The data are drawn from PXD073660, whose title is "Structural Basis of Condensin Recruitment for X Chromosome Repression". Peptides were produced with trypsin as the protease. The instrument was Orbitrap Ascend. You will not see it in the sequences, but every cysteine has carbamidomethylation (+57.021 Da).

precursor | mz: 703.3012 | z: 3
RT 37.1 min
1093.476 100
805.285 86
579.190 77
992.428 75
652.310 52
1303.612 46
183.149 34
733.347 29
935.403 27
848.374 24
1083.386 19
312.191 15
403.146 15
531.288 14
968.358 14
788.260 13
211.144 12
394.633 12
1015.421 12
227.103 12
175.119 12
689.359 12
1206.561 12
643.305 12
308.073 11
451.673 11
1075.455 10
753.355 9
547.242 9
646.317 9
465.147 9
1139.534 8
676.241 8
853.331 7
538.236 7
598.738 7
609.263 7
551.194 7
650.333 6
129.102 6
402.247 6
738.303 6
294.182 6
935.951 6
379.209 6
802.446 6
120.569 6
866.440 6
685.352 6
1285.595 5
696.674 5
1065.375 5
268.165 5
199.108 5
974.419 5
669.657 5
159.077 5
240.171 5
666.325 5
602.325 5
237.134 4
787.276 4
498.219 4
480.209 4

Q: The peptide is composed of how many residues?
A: Peptide length = 18 residues.

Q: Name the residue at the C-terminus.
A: The residue is arginine (R).

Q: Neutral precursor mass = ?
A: Result 2106.882 Da; calc: (m/z − 1.00728) × 3.

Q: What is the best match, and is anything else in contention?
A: (me2)-CM(ox)ENPEPITGSDSDENLR 90%

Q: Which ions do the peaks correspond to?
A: 159.08 -> int. TG | 175.12 -> y1 | 183.15 -> int. PI-CO | 199.11 -> int. PE-CO | 211.14 -> int. PI | 227.10 -> int. PE | 294.18 -> int. PIT-H2O | 312.19 -> int. PIT | 402.25 -> y3 | 465.15 -> b3 | 531.29 -> y4 | 538.24 -> y10-H2O++ | 547.24 -> y10++ | 551.19 -> a4 | 579.19 -> b4 | 643.31 -> y12-H2O++ | 646.32 -> y5 | 652.31 -> y12++ | 676.24 -> b5 | 733.35 -> y6 | 787.28 -> b6-H2O | 788.26 -> b6-NH3 | 805.29 -> b6 | 848.37 -> y7 | 935.40 -> y8 | 974.42 -> y9-H2O | 992.43 -> y9 | 1015.42 -> b8 | 1093.48 -> y10 | 1206.56 -> y11 | 1285.60 -> y12-H2O | 1303.61 -> y12

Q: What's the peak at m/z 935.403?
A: The ion observed at m/z 935.403 is y8. It represents the last 8 residues (SDSDENLR), charge 1+.

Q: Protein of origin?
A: Condensin complex subunit dpy-26 (dpy-26, G5EGE9), residues 900 to 917.

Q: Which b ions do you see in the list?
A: b3, b4, b5, b6 and b8.